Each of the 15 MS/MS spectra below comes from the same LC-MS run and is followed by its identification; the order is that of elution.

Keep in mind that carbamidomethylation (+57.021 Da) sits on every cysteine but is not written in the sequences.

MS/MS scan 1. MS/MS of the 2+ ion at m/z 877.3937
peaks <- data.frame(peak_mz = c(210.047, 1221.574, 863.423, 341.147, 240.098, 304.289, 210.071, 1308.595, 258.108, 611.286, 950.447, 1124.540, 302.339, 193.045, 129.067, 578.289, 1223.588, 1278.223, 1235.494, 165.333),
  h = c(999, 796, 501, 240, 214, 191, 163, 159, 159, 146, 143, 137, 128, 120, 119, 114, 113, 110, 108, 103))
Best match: EQTSSPSSSPSTTASSGR [0.90]
Monoisotopic mass: 1752.7762 Da
Precursor error: -1.9 ppm
Bonds covered: 7 of 17
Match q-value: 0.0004
Protein match: peptidylprolyl isomerase (TGGT1_314100, S7W2F0)
What each peak is: b2-H2O at 240.098, b2 at 258.108, b3-H2O at 341.147, y6 at 578.289, y13++ at 611.286, y9 at 863.423, y10 at 950.447, y12 at 1124.540, y13 at 1221.574, y14 at 1308.595

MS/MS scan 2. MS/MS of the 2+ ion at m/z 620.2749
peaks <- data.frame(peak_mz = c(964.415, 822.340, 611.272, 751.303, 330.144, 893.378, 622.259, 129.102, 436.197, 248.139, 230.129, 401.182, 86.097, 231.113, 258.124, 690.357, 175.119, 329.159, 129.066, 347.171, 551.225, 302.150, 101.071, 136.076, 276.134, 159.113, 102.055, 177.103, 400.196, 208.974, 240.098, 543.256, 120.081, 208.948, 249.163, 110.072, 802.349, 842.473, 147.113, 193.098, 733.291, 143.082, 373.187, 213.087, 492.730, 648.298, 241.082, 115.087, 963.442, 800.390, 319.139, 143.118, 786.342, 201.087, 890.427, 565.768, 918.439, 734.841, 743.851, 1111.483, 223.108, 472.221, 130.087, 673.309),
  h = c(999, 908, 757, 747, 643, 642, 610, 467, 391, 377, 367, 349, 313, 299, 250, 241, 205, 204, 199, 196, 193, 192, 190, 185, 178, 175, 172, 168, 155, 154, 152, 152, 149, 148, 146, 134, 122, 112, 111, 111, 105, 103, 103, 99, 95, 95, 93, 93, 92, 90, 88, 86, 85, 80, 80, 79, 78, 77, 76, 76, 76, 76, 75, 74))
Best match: QFAAAEADCTR [0.99]
Monoisotopic mass: 1238.5350 Da
Precursor error: +0.2 ppm
Bonds covered: 9 of 10
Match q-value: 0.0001
Protein match: Tetratricopeptide repeat-containing protein (TGGT1_249480, S7WGE6)
What each peak is: a1 at 101.071, imm(E) at 102.055, int(AA-CO) at 115.087, imm(F) at 120.081, int(AA) at 143.082, y1 at 175.119, int(AE) at 201.087, a2 at 248.139, b2-H2O at 258.124, b2 at 276.134, b3-H2O at 329.159, b3-NH3 at 330.144, b3 at 347.171, b4-H2O at 400.196, b4-NH3 at 401.182, y3 at 436.197, b5-NH3 at 472.221, y4 at 551.225, prec-H2O++ at 611.272, y5 at 622.259, y6-H2O at 733.291, y6 at 751.303, b8-H2O at 786.342, y7 at 822.340, y8 at 893.378, y9 at 964.415, y10 at 1111.483

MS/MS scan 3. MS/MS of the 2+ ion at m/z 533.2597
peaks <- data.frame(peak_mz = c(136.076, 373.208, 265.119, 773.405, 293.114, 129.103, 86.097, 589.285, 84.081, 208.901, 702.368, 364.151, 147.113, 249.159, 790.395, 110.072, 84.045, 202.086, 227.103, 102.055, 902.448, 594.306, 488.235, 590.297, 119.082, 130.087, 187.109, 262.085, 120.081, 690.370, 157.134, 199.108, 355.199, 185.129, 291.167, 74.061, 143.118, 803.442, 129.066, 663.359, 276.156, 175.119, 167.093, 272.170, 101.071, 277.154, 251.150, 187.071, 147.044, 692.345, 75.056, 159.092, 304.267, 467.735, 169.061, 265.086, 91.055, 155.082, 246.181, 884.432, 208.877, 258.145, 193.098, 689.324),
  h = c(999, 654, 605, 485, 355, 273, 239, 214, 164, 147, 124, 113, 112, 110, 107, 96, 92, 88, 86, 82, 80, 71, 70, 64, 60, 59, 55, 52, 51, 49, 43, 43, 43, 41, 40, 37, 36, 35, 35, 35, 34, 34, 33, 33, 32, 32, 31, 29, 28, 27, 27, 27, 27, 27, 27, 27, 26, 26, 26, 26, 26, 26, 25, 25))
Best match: YEAITDPEK [0.99]
Monoisotopic mass: 1064.5026 Da
Precursor error: +2.1 ppm
Bonds covered: 8 of 8
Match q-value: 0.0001
Protein match: Heat shock protein HSP90 (TGGT1_288380, A0A125YVB6)
What each peak is: imm(T) at 74.061, imm(E-H2O) at 84.045, imm(K-NH3) at 84.081, imm(L/I) at 86.097, imm(E) at 102.055, y1-H2O at 129.103, y1-NH3 at 130.087, imm(Y) at 136.076, y1 at 147.113, int(AI-CO) at 157.134, int(AI) at 185.129, int(PE-CO) at 199.108, int(PE) at 227.103, y2-H2O at 258.145, a2 at 265.119, y2 at 276.156, b2 at 293.114, y3-H2O at 355.199, b3 at 364.151, y3 at 373.208, y4 at 488.235, y5 at 589.285, y6 at 702.368, y7 at 773.405, y8-H2O at 884.432, y8 at 902.448

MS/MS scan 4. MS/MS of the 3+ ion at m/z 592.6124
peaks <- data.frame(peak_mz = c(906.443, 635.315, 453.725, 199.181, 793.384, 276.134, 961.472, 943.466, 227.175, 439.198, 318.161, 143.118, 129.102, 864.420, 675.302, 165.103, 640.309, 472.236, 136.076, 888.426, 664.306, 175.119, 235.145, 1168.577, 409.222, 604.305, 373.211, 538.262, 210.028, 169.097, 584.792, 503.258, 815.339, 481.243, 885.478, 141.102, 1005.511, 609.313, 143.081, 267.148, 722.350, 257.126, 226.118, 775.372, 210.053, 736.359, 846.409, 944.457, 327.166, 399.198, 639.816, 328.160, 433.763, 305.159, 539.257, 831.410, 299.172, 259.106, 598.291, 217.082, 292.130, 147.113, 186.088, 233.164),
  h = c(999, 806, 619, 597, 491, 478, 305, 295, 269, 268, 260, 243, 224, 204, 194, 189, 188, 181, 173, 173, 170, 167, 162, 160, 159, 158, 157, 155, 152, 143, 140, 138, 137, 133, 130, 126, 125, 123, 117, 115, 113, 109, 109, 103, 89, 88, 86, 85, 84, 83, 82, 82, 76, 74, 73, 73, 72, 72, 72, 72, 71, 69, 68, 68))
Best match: AAGQAASEEPAGTPESFR [0.99]
Monoisotopic mass: 1774.8122 Da
Precursor error: +1.8 ppm
Bonds covered: 11 of 17
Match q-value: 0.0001
Protein match: Nucleosome assembly protein (Nap) protein (TGGT1_244110, S7UG11)
What each peak is: b2 at 143.081, y1 at 175.119, int(PAG) at 226.118, int(AGQ) at 257.126, y2-NH3 at 305.159, y5++ at 318.161, int(PAGT) at 327.166, b4 at 328.160, b5 at 399.198, y3 at 409.222, y9-H2O++ at 472.236, y9++ at 481.243, y4 at 538.262, b7-H2O at 539.257, y5 at 635.315, y6 at 736.359, y7-H2O at 775.372, y7 at 793.384, y8-H2O at 846.409, y8 at 864.420, y9-H2O at 943.466, y9 at 961.472

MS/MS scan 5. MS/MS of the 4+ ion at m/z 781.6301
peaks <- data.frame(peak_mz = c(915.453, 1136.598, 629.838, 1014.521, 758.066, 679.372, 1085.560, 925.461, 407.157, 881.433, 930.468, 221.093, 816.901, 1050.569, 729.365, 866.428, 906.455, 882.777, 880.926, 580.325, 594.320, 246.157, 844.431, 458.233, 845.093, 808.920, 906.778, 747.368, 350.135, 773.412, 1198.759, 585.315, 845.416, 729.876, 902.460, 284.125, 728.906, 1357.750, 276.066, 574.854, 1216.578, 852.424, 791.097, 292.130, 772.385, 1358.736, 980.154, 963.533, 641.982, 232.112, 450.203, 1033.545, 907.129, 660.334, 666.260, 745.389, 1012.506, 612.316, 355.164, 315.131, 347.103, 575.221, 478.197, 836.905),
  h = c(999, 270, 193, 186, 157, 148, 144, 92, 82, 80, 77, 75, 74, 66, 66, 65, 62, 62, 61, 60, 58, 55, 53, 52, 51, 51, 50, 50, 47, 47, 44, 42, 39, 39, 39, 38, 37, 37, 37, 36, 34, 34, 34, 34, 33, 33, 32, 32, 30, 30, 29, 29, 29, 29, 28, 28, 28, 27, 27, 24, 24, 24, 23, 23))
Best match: GEYGADCVPAGSARPAIAASHAVPASGVEEAR [0.90]
Monoisotopic mass: 3122.4840 Da
Precursor error: +2.3 ppm
Bonds covered: 13 of 31
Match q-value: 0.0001
Protein match: Casein kinase II subunit beta (TGGT1_272400, A0A125YJS7)
What each peak is: int(YG) at 221.093, y2 at 246.157, int(DC) at 276.066, int(YGA) at 292.130, int(ADC) at 347.103, b3 at 350.135, b4 at 407.157, a5 at 450.203, y9++ at 458.233, b5 at 478.197, b6-H2O at 575.221, y6 at 660.334, y7-H2O at 729.365, y7 at 747.368, y24+++ at 758.066, y25+++ at 791.097, b17++ at 836.905, y26+++ at 844.431, y27+++ at 882.777, y28+++ at 906.455, y9 at 915.453, y29+++ at 925.461, y10 at 1014.521, y11 at 1085.560, y24++ at 1136.598

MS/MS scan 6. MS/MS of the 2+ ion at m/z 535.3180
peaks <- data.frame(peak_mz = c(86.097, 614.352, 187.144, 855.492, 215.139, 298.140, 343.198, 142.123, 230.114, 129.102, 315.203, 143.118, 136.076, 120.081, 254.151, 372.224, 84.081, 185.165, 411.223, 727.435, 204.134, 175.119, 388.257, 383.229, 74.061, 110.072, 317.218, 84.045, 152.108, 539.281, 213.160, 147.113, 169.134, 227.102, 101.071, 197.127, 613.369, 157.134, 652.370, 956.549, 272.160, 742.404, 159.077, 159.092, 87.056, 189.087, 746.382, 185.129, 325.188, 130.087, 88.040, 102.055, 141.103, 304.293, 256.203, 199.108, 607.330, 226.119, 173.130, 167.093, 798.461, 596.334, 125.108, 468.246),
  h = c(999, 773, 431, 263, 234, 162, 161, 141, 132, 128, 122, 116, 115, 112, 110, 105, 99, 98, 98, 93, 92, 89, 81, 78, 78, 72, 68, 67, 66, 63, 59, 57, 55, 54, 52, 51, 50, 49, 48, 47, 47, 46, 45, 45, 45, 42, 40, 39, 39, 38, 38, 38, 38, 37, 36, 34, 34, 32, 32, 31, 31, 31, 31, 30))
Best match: LTGAIPEAIGK [0.99]
Monoisotopic mass: 1068.6179 Da
Precursor error: +3.3 ppm
Bonds covered: 9 of 10
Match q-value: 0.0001
Protein match: Leucine-rich repeat protein LRR1 (TGGT1_267550, S7VW23)
What each peak is: imm(T) at 74.061, imm(E-H2O) at 84.045, imm(K-NH3) at 84.081, imm(L/I) at 86.097, imm(E) at 102.055, y1-H2O at 129.102, y1-NH3 at 130.087, y1 at 147.113, int(AI-CO) at 157.134, int(TG) at 159.077, int(AI) at 185.129, a2 at 187.144, b2-H2O at 197.127, int(PE-CO) at 199.108, y2 at 204.134, b2 at 215.139, int(PE) at 227.102, int(TGA) at 230.114, b3-H2O at 254.151, b3 at 272.160, int(PEA) at 298.140, a4 at 315.203, y3 at 317.218, b4-H2O at 325.188, b4 at 343.198, y4 at 388.257, int(AIPE) at 411.223, int(PEAIG) at 468.246, y6-H2O at 596.334, y6 at 614.352, y7 at 727.435, y8 at 798.461, y9 at 855.492, y10 at 956.549

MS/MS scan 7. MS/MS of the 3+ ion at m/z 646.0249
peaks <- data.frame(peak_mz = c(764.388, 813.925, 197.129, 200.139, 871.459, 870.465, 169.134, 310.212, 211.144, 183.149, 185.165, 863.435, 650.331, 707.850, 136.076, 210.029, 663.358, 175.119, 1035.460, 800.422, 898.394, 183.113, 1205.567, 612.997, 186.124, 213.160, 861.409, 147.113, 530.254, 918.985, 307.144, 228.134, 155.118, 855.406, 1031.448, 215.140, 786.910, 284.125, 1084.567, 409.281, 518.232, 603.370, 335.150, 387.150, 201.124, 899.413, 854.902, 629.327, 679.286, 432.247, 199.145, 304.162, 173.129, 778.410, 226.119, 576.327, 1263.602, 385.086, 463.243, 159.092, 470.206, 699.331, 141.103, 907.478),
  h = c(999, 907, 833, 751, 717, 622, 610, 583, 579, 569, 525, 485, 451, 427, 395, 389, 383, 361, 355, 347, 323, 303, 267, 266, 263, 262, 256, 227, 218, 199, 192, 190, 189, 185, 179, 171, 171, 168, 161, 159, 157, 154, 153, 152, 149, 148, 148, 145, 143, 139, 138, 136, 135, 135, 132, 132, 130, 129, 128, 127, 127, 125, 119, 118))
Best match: VPLVLDSQNVAHSICKR [0.90]
Monoisotopic mass: 1935.0360 Da
Precursor error: +8.7 ppm
Bonds covered: 13 of 16
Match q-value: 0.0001
Protein match: CTP synthase (TGGT1_299210, A0A125YWQ6)
What each peak is: a2 at 169.134, int(SI-CO) at 173.129, y1 at 175.119, int(SI-H2O) at 183.113, int(PL-CO) at 183.149, int(LV-CO) at 185.165, b2 at 197.129, int(SI) at 201.124, int(PL) at 211.144, int(LV) at 213.160, b3 at 310.212, b4 at 409.281, y3 at 463.243, y4 at 576.327, y16+++ at 612.997, y11++ at 650.331, y5 at 663.358, y12-NH3++ at 699.331, y12++ at 707.850, y13++ at 764.388, y6 at 800.422, y14++ at 813.925, y15++ at 870.465, y7 at 871.459, y16++ at 918.985, y9 at 1084.567

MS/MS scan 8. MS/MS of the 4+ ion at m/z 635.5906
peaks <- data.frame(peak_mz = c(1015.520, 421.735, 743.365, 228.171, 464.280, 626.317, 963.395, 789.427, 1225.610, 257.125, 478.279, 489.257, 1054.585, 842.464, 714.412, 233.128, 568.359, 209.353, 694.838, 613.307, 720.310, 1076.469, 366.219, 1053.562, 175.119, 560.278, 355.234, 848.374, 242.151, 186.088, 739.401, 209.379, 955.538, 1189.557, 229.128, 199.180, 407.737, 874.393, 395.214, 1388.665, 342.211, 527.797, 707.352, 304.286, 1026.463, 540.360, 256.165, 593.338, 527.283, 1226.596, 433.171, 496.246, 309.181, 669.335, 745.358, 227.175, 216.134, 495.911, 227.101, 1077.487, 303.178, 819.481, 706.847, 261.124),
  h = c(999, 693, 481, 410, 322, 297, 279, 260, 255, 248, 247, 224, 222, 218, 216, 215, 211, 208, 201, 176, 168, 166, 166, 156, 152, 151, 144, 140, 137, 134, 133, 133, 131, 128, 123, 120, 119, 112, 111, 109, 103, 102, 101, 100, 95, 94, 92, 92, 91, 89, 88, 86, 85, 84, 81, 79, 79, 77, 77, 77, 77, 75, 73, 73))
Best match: VGLIHGHQIVPYGDGGSLLHWQR [0.99]
Monoisotopic mass: 2538.3244 Da
Precursor error: +3.5 ppm
Bonds covered: 12 of 22
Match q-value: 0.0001
Protein match: Vacuolar protein sorting-associated protein 29 (TGGT1_252490, A0A125YRI2)
What each peak is: y1 at 175.119, y2 at 303.178, b8++ at 421.735, int(PYGD) at 433.171, b9++ at 478.279, y3 at 489.257, y13+++ at 495.911, y13+++ isotope at 496.246, y9++ at 527.283, y11++ at 613.307, y4 at 626.317, y12++ at 694.838, b7 at 714.412, y5 at 739.401, y13++ at 743.365, b8 at 842.464, y9 at 1053.562, y11 at 1225.610, y12 at 1388.665

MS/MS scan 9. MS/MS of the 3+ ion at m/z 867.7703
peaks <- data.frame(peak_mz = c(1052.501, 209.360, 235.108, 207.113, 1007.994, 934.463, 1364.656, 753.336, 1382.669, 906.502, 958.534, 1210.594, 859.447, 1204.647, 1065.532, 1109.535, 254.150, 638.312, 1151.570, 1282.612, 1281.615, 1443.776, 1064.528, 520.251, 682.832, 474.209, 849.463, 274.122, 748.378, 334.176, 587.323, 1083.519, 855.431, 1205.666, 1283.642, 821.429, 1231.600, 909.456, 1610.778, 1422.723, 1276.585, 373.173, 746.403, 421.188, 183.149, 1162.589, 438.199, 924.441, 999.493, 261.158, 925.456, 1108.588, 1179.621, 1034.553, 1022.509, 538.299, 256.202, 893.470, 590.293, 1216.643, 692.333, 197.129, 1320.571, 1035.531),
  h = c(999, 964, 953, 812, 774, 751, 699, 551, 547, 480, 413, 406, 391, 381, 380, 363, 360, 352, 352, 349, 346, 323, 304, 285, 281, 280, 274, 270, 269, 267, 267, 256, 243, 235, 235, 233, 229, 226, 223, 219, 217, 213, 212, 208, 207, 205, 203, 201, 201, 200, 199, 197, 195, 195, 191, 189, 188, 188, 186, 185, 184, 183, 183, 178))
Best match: LGDSTLFGTVDLTATSEFRPMSQK [0.99]
Monoisotopic mass: 2600.2792 Da
Precursor error: +3.8 ppm
Bonds covered: 15 of 23
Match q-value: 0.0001
Protein match: Glutamate/leucine/phenylalanine/valine dehydrogenase family protein (TGGT1_249390, S7W941)
What each peak is: b4 at 373.173, int(SEFR) at 520.251, y5 at 590.293, y12-H2O++ at 682.832, y6 at 746.403, y13++ at 748.378, y15++ at 855.431, y7 at 893.470, y17-H2O++ at 925.456, y17++ at 934.463, y18-NH3++ at 999.493, y18++ at 1007.994, y8 at 1022.509, y19++ at 1064.528, y9 at 1109.535, y10 at 1210.594, y11 at 1281.615, y11 isotope at 1282.612, y12-H2O at 1364.656, y12 at 1382.669, y14 at 1610.778

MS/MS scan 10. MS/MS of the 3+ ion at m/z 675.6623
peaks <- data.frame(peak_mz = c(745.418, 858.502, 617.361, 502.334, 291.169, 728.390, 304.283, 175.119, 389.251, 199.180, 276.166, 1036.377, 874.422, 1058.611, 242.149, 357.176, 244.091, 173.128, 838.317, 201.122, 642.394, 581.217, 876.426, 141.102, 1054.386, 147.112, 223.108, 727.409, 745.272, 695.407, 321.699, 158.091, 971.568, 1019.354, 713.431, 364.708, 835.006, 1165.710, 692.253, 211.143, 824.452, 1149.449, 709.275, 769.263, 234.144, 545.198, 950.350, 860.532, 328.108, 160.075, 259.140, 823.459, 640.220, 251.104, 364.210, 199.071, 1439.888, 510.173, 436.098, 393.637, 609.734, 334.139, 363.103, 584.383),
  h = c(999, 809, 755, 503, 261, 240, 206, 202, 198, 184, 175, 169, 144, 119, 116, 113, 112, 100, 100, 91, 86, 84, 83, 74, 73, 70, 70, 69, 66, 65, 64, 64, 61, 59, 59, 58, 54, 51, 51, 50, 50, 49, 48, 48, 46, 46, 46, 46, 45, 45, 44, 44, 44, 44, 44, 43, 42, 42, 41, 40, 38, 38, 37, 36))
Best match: YSTNDQEESILQDIITR [0.99]
Monoisotopic mass: 2023.9698 Da
Precursor error: -2.3 ppm
Bonds covered: 13 of 16
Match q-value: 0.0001
Protein match: Uracil phosphoribosyltransferase (uprt, Q26998)
What each peak is: y1-NH3 at 158.091, int(SI-CO) at 173.128, y1 at 175.119, int(SI) at 201.122, a2 at 223.108, int(LQ) at 242.149, int(DQ) at 244.091, b2 at 251.104, y2-NH3 at 259.140, y2 at 276.166, b3-H2O at 334.139, int(LQD) at 357.176, y6-H2O++ at 364.210, y3 at 389.251, y4 at 502.334, b5 at 581.217, y5 at 617.361, b6-NH3 at 692.253, b6 at 709.275, y6-H2O at 727.409, y6-NH3 at 728.390, y6 at 745.418, b7 at 838.317, y7 at 858.502, b9-H2O at 1036.377, b9 at 1054.386, y9 at 1058.611, b10-H2O at 1149.449

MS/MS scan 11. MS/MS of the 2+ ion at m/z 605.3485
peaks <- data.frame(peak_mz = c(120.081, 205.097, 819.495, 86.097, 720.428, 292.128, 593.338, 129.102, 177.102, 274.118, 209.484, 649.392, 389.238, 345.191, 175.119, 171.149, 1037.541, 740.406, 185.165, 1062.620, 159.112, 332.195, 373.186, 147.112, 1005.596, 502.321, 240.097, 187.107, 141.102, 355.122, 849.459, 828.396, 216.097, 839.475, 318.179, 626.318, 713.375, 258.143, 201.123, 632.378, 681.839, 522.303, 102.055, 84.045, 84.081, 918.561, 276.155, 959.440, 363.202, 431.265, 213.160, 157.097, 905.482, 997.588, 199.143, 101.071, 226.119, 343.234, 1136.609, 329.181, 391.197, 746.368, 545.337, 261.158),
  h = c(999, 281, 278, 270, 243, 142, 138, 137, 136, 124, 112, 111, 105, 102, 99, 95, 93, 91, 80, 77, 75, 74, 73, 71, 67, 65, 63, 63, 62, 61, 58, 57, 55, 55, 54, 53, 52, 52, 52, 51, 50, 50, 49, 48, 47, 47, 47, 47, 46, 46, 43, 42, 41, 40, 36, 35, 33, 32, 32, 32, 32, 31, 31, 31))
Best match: FGSVVAFLLEK [0.99]
Monoisotopic mass: 1208.6805 Da
Precursor error: +1.6 ppm
Bonds covered: 10 of 10
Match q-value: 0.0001
Protein match: Myosin-A (O00934)
What each peak is: imm(E-H2O) at 84.045, imm(K-NH3) at 84.081, imm(L/I) at 86.097, imm(E) at 102.055, imm(F) at 120.081, y1-H2O at 129.102, y1 at 147.112, int(SV-CO) at 159.112, int(VV-CO) at 171.149, a2 at 177.102, int(SV) at 187.107, int(VV) at 199.143, b2 at 205.097, y2-H2O at 258.143, int(FL) at 261.158, b3-H2O at 274.118, y2 at 276.155, b3 at 292.128, int(VAF) at 318.179, int(AFL) at 332.195, a4 at 363.202, b4-H2O at 373.186, y3 at 389.238, b4 at 391.197, int(VAFL) at 431.265, y4 at 502.321, y5 at 649.392, y6 at 720.428, y7 at 819.495, y8 at 918.561, y9 at 1005.596, y10 at 1062.620

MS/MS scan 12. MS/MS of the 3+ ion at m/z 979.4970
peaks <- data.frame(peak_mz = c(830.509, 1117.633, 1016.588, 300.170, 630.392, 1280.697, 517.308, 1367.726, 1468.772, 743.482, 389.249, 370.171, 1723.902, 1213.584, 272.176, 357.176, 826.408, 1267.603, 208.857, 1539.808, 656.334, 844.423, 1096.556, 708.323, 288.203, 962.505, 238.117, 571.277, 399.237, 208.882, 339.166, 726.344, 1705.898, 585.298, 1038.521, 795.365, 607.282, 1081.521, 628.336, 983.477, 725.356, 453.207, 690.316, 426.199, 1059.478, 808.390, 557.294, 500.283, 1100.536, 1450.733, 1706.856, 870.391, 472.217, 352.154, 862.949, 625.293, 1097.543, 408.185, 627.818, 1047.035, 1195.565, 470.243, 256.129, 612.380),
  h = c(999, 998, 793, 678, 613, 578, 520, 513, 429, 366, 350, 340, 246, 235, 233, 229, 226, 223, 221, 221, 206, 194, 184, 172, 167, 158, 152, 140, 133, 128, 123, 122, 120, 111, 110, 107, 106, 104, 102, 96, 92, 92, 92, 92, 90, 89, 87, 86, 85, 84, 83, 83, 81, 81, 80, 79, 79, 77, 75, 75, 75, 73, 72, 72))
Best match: LWVGEASTPSANPSATSYTWSLLQTLR [0.99]
Monoisotopic mass: 2935.4716 Da
Precursor error: -0.8 ppm
Bonds covered: 18 of 26
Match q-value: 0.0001
Protein match: WD domain, G-beta repeat-containing protein (TGGT1_201700, A0A125YTV7)
What each peak is: int(PSA-H2O) at 238.117, int(PSA) at 256.129, a2 at 272.176, y2 at 288.203, b2 at 300.170, int(VGEA) at 357.176, int(PSAN) at 370.171, y3 at 389.249, b3 at 399.237, int(WVGE) at 472.217, y4-NH3 at 500.283, y4 at 517.308, b5 at 585.298, y5-H2O at 612.380, y5 at 630.392, b6 at 656.334, b7-H2O at 725.356, y6 at 743.482, b8-H2O at 826.408, y7 at 830.509, b8 at 844.423, y8 at 1016.588, y19-NH3++ at 1038.521, y19++ at 1047.035, b11-H2O at 1081.521, y9 at 1117.633, b12-H2O at 1195.565, b12 at 1213.584, y10 at 1280.697, y11 at 1367.726, y12 at 1468.772, y13 at 1539.808, y15-H2O at 1705.898, y15-NH3 at 1706.856, y15 at 1723.902

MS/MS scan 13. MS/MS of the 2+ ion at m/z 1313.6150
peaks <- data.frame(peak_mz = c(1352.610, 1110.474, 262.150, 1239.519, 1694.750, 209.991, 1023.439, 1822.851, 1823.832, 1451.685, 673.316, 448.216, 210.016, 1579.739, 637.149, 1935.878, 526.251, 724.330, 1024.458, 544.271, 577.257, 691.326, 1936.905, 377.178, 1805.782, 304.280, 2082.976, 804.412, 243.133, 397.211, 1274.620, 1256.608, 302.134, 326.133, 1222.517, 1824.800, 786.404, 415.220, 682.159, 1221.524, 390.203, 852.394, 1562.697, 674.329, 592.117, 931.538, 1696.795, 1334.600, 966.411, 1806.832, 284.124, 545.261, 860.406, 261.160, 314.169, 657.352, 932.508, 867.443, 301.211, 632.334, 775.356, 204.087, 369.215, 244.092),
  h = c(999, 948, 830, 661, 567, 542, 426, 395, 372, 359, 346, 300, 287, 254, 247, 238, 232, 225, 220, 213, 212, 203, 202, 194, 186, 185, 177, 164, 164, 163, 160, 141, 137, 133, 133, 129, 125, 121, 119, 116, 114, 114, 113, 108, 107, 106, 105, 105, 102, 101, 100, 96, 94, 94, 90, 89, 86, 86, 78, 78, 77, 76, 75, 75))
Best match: ETALEFLQDQVLESGNQFEADSR [0.99]
Monoisotopic mass: 2625.2195 Da
Precursor error: -1.5 ppm
Bonds covered: 19 of 22
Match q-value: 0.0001
Protein match: Putative GCN1 (TGGT1_231480, S7WJ42)
What each peak is: int(LE) at 243.133, int(QD) at 244.092, int(FL) at 261.160, y2 at 262.150, b3-H2O at 284.124, b3 at 302.134, int(ALE) at 314.169, y3 at 377.178, int(LEF) at 390.203, b4-H2O at 397.211, b4 at 415.220, y4 at 448.216, b5-H2O at 526.251, b5 at 544.271, y5 at 577.257, b6-H2O at 673.316, b6 at 691.326, y6 at 724.330, b7-H2O at 786.404, b7 at 804.412, y7 at 852.394, y8 at 966.411, y9 at 1023.439, y10 at 1110.474, y11-H2O at 1221.524, y11-NH3 at 1222.517, y11 at 1239.519, b11-H2O at 1256.608, b11 at 1274.620, y12-H2O at 1334.600, y12 at 1352.610, y13 at 1451.685, y14-NH3 at 1562.697, y14 at 1579.739, y15 at 1694.750, y16-NH3 at 1805.782, y16 at 1822.851, y17 at 1935.878, y18 at 2082.976

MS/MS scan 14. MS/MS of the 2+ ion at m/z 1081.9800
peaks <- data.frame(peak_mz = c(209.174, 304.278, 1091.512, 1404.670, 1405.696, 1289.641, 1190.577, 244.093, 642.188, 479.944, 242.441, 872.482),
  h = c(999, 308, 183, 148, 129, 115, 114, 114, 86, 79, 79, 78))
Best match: AGDADDDVDVVSFFEWFTK [0.90]
Monoisotopic mass: 2161.9480 Da
Precursor error: -1.2 ppm
Bonds covered: 5 of 18
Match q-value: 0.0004
Protein match: Putative nucleosome assembly protein (NAP) (TGGT1_288630, A0A125YGQ6)
What each peak is: b3 at 244.093, b7-H2O at 642.188, y8 at 1091.512, y9 at 1190.577, y10 at 1289.641, y11 at 1404.670

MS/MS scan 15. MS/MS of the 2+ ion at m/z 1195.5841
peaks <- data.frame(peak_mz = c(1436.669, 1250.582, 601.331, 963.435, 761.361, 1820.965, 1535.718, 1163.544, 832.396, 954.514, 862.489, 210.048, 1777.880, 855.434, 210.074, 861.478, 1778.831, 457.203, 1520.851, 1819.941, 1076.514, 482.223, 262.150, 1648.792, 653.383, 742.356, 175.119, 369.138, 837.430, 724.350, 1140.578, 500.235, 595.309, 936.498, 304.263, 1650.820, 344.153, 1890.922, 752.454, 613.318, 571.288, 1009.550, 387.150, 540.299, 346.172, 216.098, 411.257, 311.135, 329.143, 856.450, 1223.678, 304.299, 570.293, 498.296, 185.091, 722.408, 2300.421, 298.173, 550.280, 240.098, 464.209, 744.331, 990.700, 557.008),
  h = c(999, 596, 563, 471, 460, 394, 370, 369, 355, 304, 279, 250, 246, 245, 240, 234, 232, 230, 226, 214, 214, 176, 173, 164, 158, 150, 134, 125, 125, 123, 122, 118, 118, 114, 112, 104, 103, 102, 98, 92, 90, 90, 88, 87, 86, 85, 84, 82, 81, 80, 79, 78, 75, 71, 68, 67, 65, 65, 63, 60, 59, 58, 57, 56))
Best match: DSPSLIELVWSSIMACPIESR [0.99]
Monoisotopic mass: 2389.1658 Da
Precursor error: -5.1 ppm
Bonds covered: 15 of 20
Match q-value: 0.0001
Protein match: Actin like protein ALP1 (TGGT1_219280, A0A125YSC0)
What each peak is: y1 at 175.119, int(SP) at 185.091, y2 at 262.150, int(PSL) at 298.173, b4-H2O at 369.138, b4 at 387.150, int(PSLI) at 411.257, b5-H2O at 482.223, b5 at 500.235, int(PSLIE) at 540.299, b6-H2O at 595.309, y5 at 601.331, b6 at 613.318, int(PSLIEL) at 653.383, b7-H2O at 724.350, b7 at 742.356, y6-NH3 at 744.331, y6 at 761.361, y7 at 832.396, b8-H2O at 837.430, b8 at 855.434, b9-H2O at 936.498, b9 at 954.514, y8 at 963.435, y9 at 1076.514, b10 at 1140.578, y10 at 1163.544, y11 at 1250.582, y12 at 1436.669, y13 at 1535.718, y14 at 1648.792, y15 at 1777.880, y16 at 1890.922

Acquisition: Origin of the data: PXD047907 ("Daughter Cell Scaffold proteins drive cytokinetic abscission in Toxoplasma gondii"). Species sampled: Toxoplasma gondii GT1. Tachyzoite lysates immunoprecipitated with anti-HA (Protein A beads); inputs urea/trypsin digested, IPs digested with iST kit (Trypsin/LysC); nanoLC C18 90 min gradient on Q Exactive HF, DDA top20 HCD. The sample: material: tachyzoites. Peptides were produced with trypsin as the protease.